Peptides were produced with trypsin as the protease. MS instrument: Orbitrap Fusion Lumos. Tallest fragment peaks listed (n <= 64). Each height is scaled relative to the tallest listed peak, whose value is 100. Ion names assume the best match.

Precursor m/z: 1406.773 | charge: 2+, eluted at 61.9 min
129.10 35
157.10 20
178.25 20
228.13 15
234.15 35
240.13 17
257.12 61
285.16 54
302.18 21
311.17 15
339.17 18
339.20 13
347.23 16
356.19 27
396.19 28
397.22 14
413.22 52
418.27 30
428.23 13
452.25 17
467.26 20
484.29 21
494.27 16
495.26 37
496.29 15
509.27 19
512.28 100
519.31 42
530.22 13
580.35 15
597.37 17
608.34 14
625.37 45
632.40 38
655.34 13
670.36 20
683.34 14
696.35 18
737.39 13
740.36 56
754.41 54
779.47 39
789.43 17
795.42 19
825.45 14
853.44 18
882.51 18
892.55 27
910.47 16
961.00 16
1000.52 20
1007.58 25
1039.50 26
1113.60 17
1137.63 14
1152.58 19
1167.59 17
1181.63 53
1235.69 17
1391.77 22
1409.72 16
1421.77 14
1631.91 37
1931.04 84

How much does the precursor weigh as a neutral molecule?
2811.531 Da, where the mass equals 2 times (m/z − 1.00728).

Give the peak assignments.
512.28 = b5, 1931.04 = y17, 257.12 = int QQ, 740.36 = int PLWVED, 285.16 = b3, 754.41 = b7, 1181.63 = b11, 413.22 = b4, 625.37 = b6, 519.31 = y5, 779.47 = y7, 632.40 = y6, 495.26 = b5-NH3, 1631.91 = y14, 129.10 = a2, 234.15 = y2, 418.27 = y4, 396.19 = b4-NH3, 892.55 = y8, 356.19 = int VQQ, 1007.58 = y9, 1391.77 = b13, 484.29 = a5, 157.10 = b2, 696.35 = int PMAPLW, 882.51 = b8, 1235.69 = y11, 597.37 = a6, 789.43 = b14++, 961.00 = b17++, 494.27 = b5-H2O, 347.23 = y3, 228.13 = int VQ, 496.29 = int PLWV, 397.22 = int PLW, 608.34 = b6-NH3, 1421.77 = y12, 530.22 = int WVED, 428.23 = int KPMA, 737.39 = b7-NH3

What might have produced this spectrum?
GVQQVLEKPMAPLWVEDIFLTAISK (0.99)

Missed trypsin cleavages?
No site was missed.

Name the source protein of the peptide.
Peptidase (PIOMA14_I_0531, A0A0S3UHS4), residues 218 to 242; the same sequence is also encoded elsewhere (other genes: 10).